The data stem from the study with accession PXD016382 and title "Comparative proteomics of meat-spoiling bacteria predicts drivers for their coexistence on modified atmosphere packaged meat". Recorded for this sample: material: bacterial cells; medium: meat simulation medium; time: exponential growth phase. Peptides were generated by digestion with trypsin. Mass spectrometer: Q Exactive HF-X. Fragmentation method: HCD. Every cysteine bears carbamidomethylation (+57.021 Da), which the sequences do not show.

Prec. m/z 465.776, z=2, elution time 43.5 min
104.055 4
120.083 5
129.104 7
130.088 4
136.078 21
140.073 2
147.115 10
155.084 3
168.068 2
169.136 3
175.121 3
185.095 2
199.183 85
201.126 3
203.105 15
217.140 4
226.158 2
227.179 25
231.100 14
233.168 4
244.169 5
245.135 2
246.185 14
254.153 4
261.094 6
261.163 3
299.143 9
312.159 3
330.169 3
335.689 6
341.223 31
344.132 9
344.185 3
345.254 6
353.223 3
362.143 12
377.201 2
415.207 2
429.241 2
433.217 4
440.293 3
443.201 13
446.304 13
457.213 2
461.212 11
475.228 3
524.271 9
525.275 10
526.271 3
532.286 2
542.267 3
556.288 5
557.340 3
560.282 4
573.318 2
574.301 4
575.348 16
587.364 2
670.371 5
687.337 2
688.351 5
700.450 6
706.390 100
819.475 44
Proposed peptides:
  TELFVPPK, very strong, 99%
Elemental formula: C45H71N9O12
Explained intensity: 18%
Stretches of unproven order: T1-E2
Peaks accounted for: [(120.083, "Imm-F"), (129.104, "y1-H2O"), (130.088, "y1-NH3"), (147.115, "y1"), (203.105, "a2"), (226.158, "y2-H2O"), (231.100, "b2"), (244.169, "y2"), (341.223, "y3"), (344.185, "b3"), (440.293, "y4"), (587.364, "y5"), (700.450, "y6")]